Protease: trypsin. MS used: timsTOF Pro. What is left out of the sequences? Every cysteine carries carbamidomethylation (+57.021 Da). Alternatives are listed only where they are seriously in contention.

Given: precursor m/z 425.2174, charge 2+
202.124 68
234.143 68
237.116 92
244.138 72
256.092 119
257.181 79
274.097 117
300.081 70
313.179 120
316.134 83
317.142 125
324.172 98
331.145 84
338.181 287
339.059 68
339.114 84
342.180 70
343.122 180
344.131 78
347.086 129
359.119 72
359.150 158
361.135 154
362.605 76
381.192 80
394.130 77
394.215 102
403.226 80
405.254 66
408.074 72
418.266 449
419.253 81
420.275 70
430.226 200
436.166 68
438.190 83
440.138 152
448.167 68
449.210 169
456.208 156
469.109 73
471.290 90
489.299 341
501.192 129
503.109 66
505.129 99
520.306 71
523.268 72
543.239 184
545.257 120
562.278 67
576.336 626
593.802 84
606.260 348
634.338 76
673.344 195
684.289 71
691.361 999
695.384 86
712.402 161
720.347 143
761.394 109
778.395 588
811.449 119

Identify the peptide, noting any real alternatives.
- ASDSASLAK [99%]

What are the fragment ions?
[(418.27, "y4"), (489.30, "y5"), (576.34, "y6"), (691.36, "y7"), (778.40, "y8"), (361.14, "b4"), (471.29, "y5-H2O"), (381.19, "y8-NH3++"), (256.09, "b3-H2O"), (343.12, "b4-H2O"), (501.19, "b6-H2O")]

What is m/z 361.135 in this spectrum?
The identity of the m/z 361.135 peak is b4: the first 4 residues (ASDS), charge 1+.

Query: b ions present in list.
b4.